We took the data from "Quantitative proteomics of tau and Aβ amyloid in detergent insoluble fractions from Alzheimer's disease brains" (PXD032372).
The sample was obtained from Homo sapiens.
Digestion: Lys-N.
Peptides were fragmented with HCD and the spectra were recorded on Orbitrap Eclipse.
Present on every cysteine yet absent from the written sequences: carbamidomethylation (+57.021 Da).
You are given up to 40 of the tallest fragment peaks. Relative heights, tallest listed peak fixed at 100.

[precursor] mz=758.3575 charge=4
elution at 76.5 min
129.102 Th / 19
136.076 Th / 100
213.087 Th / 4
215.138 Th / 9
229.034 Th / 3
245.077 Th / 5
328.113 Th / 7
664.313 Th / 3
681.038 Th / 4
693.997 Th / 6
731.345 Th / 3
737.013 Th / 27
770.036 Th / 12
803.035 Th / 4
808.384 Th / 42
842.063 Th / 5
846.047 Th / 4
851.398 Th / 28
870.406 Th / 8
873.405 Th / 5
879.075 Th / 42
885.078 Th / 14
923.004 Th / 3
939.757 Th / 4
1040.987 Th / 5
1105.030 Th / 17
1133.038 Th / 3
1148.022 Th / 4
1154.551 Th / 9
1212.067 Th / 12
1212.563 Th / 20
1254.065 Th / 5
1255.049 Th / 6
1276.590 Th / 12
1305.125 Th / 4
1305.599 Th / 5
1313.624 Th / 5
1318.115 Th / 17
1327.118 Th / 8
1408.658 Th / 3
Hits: {"KCCTESLVNRRPCFSALEVDETYVP": "90%"}
Modifications: only the fixed ones; Formula: C128H204N36O43S3; Calculated mass: 3029.4045 Da; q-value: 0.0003; From protein: Albumin (ALB, P02768); Protein positions: 499-523; Organism: Homo sapiens; Observed mass: 3029.401 Da; Residues whose order the peaks leave open: K1-L17, V24-P25
Annotated peaks: y2 at 215.138, b17^3 at 693.997, b18^2 at 1105.030, b18^3 at 737.013, b19^2 at 1154.551, b19^3 at 770.036, b20^2 at 1212.067, b20^3 at 808.384, b21^2 at 1276.590, b21^3 at 851.398, b22^2 at 1327.118, b22^3 at 885.078, b23^2 at 1408.658, b22-H2O^2 at 1318.115, int. DE at 245.077, imm. Y at 136.076, b20^2 M+1 at 1212.563